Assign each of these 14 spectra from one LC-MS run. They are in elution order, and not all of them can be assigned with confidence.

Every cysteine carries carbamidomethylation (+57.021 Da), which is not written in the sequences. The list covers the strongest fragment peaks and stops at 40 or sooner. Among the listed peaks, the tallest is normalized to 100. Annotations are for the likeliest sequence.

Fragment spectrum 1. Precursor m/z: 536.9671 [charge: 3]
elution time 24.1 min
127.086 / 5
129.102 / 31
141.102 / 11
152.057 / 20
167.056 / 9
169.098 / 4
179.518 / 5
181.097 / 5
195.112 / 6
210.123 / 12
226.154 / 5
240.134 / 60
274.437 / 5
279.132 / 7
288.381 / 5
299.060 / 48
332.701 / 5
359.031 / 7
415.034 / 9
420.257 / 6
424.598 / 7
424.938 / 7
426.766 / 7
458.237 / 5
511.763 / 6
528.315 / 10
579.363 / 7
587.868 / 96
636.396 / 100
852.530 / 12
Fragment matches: {"y1-H2O": 129.102, "b3-H3PO4++": 169.098, "PP internal": 195.112, "KP internal": 226.154, "b2-H3PO4": 240.134, "KPPP internal": 420.257, "y12+++": 424.598, "y8++": 426.766, "y5": 528.315, "y11-NH3++": 579.363, "y11++": 587.868, "y12++": 636.396, "y8": 852.530}
Top hit: [+42.0106]-S[+79.9663]KPPPKPVKPGQVK (90%)
Protein match: Osteoclast-stimulating factor 1 (OSTF1, Q92882)

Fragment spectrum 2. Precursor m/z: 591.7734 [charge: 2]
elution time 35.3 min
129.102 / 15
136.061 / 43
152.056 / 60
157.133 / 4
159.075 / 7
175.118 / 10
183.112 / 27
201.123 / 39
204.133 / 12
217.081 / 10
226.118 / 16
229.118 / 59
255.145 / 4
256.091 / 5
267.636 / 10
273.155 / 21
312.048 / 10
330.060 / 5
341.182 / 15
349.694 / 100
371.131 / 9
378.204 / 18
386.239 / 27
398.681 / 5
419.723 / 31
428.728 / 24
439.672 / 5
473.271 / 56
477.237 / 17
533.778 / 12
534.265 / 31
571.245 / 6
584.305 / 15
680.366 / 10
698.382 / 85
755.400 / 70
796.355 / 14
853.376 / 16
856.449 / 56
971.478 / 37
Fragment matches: {"y1-H2O": 129.102, "TG internal": 159.075, "a2": 201.123, "y2": 204.133, "DT internal": 217.081, "PQ internal": 226.118, "b2": 229.118, "y3-H3PO4": 273.155, "y7-H3PO4++": 349.694, "y3": 371.131, "y8-H3PO4++": 378.204, "y4-H3PO4": 386.239, "y7++": 398.681, "y9-H3PO4++": 428.728, "y5-H3PO4": 473.271, "y5": 571.245, "y7-H3PO4": 698.382, "y8-H3PO4": 755.400, "y7": 796.355, "y8": 853.376, "y9-H3PO4": 856.449, "y10-H3PO4": 971.478}
Top hit: LDTGPQSLS[+79.9663]GK (99%)
Protein match: General transcription factor IIF subunit 1 (GTF2F1, P35269)

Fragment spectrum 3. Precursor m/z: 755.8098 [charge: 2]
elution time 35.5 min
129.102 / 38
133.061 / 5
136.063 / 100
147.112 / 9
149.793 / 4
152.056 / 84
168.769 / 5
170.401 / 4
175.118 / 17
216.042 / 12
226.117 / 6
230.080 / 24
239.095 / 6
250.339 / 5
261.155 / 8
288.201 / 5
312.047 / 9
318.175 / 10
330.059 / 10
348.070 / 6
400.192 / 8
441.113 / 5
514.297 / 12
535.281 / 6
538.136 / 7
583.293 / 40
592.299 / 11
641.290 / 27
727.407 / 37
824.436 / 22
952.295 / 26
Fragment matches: {"y1-H2O": 129.102, "y1": 147.112, "imm Y(ph)": 216.042, "y2": 261.155, "y3": 318.175, "b5-H2O": 538.136, "y7": 824.436, "b8": 952.295}
Top hit: [-17.0265]-QGGY[+79.9663]SMHQLQGNK (75%); [-17.0265]-QGGYS[+79.9663]MHQLQGNK (10%)
Protein match: Arf-GAP with SH3 domain, ANK repeat and PH domain-containing protein 1 (ASAP1, Q9ULH1)

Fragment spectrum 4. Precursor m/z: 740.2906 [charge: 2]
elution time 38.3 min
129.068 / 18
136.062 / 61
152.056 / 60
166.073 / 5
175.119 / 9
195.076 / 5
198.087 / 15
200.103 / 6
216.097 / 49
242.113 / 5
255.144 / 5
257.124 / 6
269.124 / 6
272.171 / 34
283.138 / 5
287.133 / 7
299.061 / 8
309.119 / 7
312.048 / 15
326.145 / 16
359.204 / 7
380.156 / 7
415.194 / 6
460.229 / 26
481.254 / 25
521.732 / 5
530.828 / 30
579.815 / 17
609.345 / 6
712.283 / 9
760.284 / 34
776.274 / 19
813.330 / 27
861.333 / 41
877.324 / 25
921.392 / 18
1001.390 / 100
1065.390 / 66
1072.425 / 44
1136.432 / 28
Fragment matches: {"b2": 129.068, "y1": 175.119, "b3-H2O": 198.087, "b3": 216.097, "y2-NH3": 255.144, "QAG internal": 257.124, "ASQ-H2O internal": 269.124, "y2": 272.171, "ASQ internal": 287.133, "b4-H2O": 326.145, "b5": 415.194, "y4": 460.229, "y6": 760.284, "y7": 861.333, "y9-CH4SO": 1001.390, "y9": 1065.390, "y10-CH4SO": 1072.425, "y10": 1136.432}
Top hit: GASQAGM[+15.9949]TGY[+79.9663]GMPR (98%)

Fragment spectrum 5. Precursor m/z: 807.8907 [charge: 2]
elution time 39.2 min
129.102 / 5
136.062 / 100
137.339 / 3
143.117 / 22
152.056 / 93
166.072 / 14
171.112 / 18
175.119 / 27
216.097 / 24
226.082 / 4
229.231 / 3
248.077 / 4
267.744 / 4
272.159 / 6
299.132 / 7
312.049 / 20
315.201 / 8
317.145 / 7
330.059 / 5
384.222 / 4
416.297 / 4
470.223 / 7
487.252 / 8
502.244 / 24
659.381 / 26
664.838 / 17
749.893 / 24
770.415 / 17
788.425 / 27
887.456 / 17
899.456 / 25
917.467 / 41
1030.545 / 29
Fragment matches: {"a2": 143.117, "b2": 171.112, "y1": 175.119, "b3": 272.159, "TNT-H2O internal": 299.132, "TNT internal": 317.145, "y3": 416.297, "b5-NH3": 470.223, "b5": 487.252, "y6-H3PO4": 659.381, "y7-H3PO4": 788.425, "y8-H3PO4": 917.467, "y9-H3PO4": 1030.545}
Top hit: GITNTLEESSS[+79.9663]LKR (40%); GITNTLEESS[+79.9663]SLKR (30%); GITNTLEES[+79.9663]SSLKR (30%)
Protein match: DNA excision repair protein ERCC-5 (ERCC5, P28715)

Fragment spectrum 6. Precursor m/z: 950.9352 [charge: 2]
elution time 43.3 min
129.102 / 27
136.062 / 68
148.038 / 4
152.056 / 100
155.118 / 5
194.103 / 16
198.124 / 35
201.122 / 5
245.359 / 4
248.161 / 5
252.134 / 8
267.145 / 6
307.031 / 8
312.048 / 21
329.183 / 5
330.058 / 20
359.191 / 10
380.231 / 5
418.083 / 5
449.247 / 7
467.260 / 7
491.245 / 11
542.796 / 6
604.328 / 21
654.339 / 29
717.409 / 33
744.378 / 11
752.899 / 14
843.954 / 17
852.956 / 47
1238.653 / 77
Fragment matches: {"y1-H2O": 129.102, "b2": 201.122, "y2": 248.161, "y3-NH3": 359.191, "y4": 491.245, "y9++": 542.796, "y5": 604.328, "y12-H3PO4++": 654.339, "y6": 717.409, "y11": 1238.653}
Top hit: ISS[+79.9663]KS[+79.9663]PGHMVILDQTK (80%); IS[+79.9663]SKS[+79.9663]PGHMVILDQTK (20%)
Protein match: SAFB-like transcription modulator (SLTM, Q9NWH9)

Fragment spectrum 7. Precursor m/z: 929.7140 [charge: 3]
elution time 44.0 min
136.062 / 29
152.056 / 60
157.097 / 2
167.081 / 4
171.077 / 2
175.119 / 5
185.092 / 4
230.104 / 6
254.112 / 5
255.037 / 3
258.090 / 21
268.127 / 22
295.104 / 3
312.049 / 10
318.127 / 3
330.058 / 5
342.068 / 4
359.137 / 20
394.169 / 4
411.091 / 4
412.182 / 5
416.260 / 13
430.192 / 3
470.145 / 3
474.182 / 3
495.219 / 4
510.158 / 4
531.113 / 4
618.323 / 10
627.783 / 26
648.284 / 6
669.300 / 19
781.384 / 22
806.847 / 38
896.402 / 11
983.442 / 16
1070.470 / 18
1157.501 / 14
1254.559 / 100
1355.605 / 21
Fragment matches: {"PS-CO internal": 157.097, "PS-H2O internal": 167.081, "y1": 175.119, "PS internal": 185.092, "b2": 255.037, "PC internal": 258.090, "TSE internal": 318.127, "b3": 342.068, "PCT internal": 359.137, "b4-H2O": 411.091, "y3": 416.260, "b5-H3PO4": 430.192, "PSSSD internal": 474.182, "b5-H2O": 510.158, "y5": 618.323, "y11++": 627.783, "y12-H2O++": 669.300, "y6": 781.384, "y14++": 806.847, "y7": 896.402, "y8": 983.442, "y9": 1070.470, "y10": 1157.501, "y11": 1254.559, "y12": 1355.605}
Top hit: SS[+79.9663]SSVTTSETQPCTPSSSDYSDLQR (65%); S[+79.9663]SSSVTTSETQPCTPSSSDYSDLQR (25%); SSS[+79.9663]SVTTSETQPCTPSSSDYSDLQR (5%)
Protein match: Vasodilator-stimulated phosphoprotein (VASP, P50552)

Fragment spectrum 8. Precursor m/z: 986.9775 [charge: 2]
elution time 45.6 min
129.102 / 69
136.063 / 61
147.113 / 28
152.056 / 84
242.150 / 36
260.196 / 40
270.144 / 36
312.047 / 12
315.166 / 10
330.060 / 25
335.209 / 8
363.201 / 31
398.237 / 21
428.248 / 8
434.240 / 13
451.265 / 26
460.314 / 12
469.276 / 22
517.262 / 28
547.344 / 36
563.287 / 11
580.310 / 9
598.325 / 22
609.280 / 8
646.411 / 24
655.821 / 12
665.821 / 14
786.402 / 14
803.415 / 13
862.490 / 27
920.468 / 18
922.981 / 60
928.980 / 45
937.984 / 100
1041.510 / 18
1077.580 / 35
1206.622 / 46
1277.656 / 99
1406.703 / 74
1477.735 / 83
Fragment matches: {"y1-H2O": 129.102, "y1": 147.113, "y2": 260.196, "b3-H3PO4": 270.144, "b4-H3PO4": 398.237, "y4": 460.314, "b5-H3PO4": 469.276, "y5": 547.344, "b6-H3PO4": 598.325, "y6": 646.411, "y15++": 803.415, "y8": 862.490, "prec-H3PO4++": 937.984, "y10": 1077.580, "y11": 1206.622, "y12": 1277.656, "y13": 1406.703, "y14": 1477.735}
Top hit: S[+79.9663]SLKAEAENTSEVSTVLK (65%); SS[+79.9663]LKAEAENTSEVSTVLK (35%)
Protein match: Serine/threonine-protein kinase N1 (PKN1, Q16512)

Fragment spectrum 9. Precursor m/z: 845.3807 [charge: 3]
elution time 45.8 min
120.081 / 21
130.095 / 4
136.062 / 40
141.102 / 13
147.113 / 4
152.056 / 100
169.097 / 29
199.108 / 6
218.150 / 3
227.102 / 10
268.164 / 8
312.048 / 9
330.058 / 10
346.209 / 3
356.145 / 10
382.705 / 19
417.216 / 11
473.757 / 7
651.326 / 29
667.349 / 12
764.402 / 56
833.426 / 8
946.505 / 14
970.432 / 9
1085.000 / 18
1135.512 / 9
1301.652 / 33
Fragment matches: {"imm F": 120.081, "a2": 141.102, "y1": 147.113, "b2": 169.097, "PE-CO internal": 199.108, "y2": 218.150, "PE internal": 227.102, "b3": 268.164, "y3": 346.209, "PEE internal": 356.145, "y7++": 382.705, "y8-H3PO4++": 417.216, "y9-H3PO4++": 473.757, "y12-H3PO4++": 651.326, "y6": 667.349, "y7": 764.402, "y8-H3PO4": 833.426, "y9-H3PO4": 946.505, "b10-H2O": 970.432, "y20-H3PO4++": 1085.000, "b11": 1135.512, "y12-H3PO4": 1301.652}
Top hit: APVPSTCSSTFPEELS[+79.9663]PPSHQAK (90%)
Protein match: Nuclear mitotic apparatus protein 1 (NUMA1, Q14980)

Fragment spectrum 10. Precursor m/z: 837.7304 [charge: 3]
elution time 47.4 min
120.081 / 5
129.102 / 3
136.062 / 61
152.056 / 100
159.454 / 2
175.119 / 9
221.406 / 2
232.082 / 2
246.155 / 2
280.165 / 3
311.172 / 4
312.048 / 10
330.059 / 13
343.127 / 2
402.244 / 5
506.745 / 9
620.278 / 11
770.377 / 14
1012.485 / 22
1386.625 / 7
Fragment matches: {"imm F": 120.081, "y1": 175.119, "y3": 402.244, "b8++": 506.745, "y9++": 620.278, "b6": 770.377, "b8": 1012.485, "y10": 1386.625}
Top hit: RQEELNNQLFLY[+79.9663]DTHQNLR (80%); RQEELNNQLFLYDT[+79.9663]HQNLR (10%)
Protein match: 1-phosphatidylinositol 4,5-bisphosphate phosphodiesterase gamma-2 (PLCG2, P16885)

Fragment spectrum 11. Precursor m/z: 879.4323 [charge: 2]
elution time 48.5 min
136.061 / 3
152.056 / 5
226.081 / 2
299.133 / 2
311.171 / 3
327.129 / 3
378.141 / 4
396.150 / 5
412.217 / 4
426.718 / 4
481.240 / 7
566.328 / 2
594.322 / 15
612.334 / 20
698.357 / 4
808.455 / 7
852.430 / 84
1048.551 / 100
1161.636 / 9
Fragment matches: {"GPGS internal": 299.133, "b3-H3PO4": 311.171, "b4-H3PO4": 412.217, "y9++": 426.718, "b6-H3PO4": 612.334, "y7": 698.357, "b8-H3PO4": 808.455, "y9": 852.430, "y11": 1048.551, "y12": 1161.636}
Top hit: IS[+79.9663]QTSLPVPGPGSGPQR (45%); ISQT[+79.9663]SLPVPGPGSGPQR (20%); ISQTS[+79.9663]LPVPGPGSGPQR (20%)
Protein match: Isoform 2 of Ribosomal protein S6 kinase alpha-1 (RPS6KA1, Q15418-2)

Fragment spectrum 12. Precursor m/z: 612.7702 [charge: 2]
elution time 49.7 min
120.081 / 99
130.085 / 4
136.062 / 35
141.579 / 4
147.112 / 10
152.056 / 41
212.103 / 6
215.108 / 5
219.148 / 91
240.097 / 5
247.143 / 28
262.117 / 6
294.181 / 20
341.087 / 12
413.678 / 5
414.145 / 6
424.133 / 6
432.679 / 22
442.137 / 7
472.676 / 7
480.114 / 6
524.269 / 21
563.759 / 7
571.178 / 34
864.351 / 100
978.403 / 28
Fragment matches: {"imm F": 120.081, "y1-NH3": 130.085, "y1": 147.112, "NP internal": 212.103, "a2": 219.148, "b2": 247.143, "FN internal": 262.117, "y2": 294.181, "PY[+79.9663] internal": 341.087, "y6++": 432.679, "PY[+79.9663]T internal": 442.137, "y4": 524.269, "PY[+79.9663]TE internal": 571.178, "y6": 864.351}
Top hit: VFNPY[+79.9663]TEFK (99%)
Protein match: EF-hand domain-containing protein D2 (EFHD2, Q96C19)

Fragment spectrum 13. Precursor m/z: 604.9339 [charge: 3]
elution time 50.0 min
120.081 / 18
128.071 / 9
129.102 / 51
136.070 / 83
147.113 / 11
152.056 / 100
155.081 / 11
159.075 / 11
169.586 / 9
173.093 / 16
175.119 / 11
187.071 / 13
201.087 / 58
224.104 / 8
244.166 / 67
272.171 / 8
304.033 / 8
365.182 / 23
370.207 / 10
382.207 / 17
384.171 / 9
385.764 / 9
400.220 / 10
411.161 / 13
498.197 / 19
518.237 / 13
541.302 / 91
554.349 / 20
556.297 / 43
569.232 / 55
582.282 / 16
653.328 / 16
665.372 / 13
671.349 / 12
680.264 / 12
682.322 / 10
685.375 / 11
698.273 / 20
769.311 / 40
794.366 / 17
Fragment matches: {"y1-H2O": 129.102, "y1": 147.113, "b2": 159.075, "y2": 244.166, "y4-H3PO4": 400.220, "y3": 411.161, "y4": 498.197, "y5": 569.232, "y6-H2O": 680.264, "y6": 698.273, "y7": 769.311}
Top hit: ASLGSLEGEAEAEASS[+79.9663]PK (85%); another sequence or form (15%)
Protein match: Neuroblast differentiation-associated protein AHNAK (AHNAK, Q09666)

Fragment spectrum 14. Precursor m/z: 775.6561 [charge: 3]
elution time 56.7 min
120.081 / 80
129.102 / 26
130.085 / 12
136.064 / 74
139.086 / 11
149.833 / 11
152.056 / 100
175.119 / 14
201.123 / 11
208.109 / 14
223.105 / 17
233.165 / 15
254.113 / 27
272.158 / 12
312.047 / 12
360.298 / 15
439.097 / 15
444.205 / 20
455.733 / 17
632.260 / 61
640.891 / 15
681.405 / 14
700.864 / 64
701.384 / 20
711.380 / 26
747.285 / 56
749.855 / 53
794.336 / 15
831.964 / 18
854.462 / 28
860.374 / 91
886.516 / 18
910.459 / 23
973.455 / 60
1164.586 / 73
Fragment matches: {"imm F": 120.081, "y1-H2O": 129.102, "y1-NH3": 130.085, "b3-H3PO4": 254.113, "y3": 444.205, "y5": 632.260, "y6": 747.285, "y7": 860.374, "y8": 973.455}
Top hit: S[+79.9663]PSYTNDSTATFIIDGMHCK (55%); SPS[+79.9663]YTNDSTATFIIDGMHCK (10%); SPSYTNDS[+79.9663]TATFIIDGMHCK (5%); SPSY[+79.9663]TNDSTATFIIDGMHCK (5%); another sequence or form (25%)

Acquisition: Sample from Homo sapiens. The sample: material: cancer cell line. Proteolysis: trypsin. These spectra were measured on Q Exactive Plus.